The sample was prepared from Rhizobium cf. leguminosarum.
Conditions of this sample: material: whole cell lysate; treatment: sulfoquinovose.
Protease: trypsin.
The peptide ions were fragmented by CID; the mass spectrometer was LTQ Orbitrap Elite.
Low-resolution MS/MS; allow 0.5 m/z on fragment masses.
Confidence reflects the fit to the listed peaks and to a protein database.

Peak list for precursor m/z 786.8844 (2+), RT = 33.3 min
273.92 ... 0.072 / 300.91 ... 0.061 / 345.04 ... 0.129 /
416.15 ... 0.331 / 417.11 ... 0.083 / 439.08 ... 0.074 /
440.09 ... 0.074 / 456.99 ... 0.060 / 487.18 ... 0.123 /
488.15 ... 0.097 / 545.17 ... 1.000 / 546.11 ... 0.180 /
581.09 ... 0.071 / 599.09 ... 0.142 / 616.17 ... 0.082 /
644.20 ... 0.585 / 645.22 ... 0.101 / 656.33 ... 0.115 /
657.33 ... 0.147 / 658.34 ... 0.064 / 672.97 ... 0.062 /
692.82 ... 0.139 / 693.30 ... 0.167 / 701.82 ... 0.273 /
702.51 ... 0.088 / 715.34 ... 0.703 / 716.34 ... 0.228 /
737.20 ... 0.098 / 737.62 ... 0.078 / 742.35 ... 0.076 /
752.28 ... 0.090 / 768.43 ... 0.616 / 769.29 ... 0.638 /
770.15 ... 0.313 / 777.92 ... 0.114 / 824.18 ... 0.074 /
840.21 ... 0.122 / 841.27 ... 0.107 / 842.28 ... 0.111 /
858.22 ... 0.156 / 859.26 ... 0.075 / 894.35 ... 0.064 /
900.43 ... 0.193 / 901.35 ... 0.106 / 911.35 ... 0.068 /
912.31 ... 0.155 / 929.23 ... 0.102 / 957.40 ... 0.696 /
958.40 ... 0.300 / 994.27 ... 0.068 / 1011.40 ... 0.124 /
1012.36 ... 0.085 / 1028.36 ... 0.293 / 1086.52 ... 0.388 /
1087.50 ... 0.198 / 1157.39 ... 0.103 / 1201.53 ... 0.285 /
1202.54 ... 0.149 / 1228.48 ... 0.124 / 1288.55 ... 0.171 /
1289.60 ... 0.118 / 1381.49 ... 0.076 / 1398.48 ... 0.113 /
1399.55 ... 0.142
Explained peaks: [(345.04, "y3 +AVR"), (416.15, "y4 +A"), (545.17, "y5 +E"), (644.20, "y6 +V"), (715.34, "y7 +A"), (900.43, "y9 +NA"), (957.40, "y10 +G"), (1086.52, "y11 +E"), (1201.53, "y12 +D"), (1288.55, "y13 +S"), (701.82, "y14++ +N"), (737.20, "y15++ +A"), (487.18, "b5"), (616.17, "b6 +E"), (858.22, "b9 +GNA"), (929.23, "b10 +A"), (1028.36, "b11 +V"), (1157.39, "b12 +E"), (1228.48, "b13 +A"), (1398.48, "b15 +AV"), (599.09, "b6-NH3"), (840.21, "b9-H2O"), (911.35, "b10-H2O"), (912.31, "b10-NH3"), (1011.40, "b11-NH3"), (1381.49, "b15-NH3"), (769.29, "b8-H2O or y8-NH3"), (777.92, "precursor-H2O++"), (417.11, "y4 M+1"), (546.11, "y5 M+1"), (716.34, "y7 M+1"), (859.26, "b9 M+1"), (901.35, "y9 M+1"), (958.40, "y10 M+1"), (1012.36, "b11-NH3 M+1"), (1087.50, "y11 M+1"), (1202.54, "y12 M+1"), (1289.60, "y13 M+1")]
Matches:
* VANSDEGNAAVEAAVR: very strong
Modifications: none
Chemical formula: C63H105N21O26
Monoisotopic mass: 1571.7540 Da
Precursor error: +0.2 ppm
Explained intensity: 74%
Observed mass: 1571.754 Da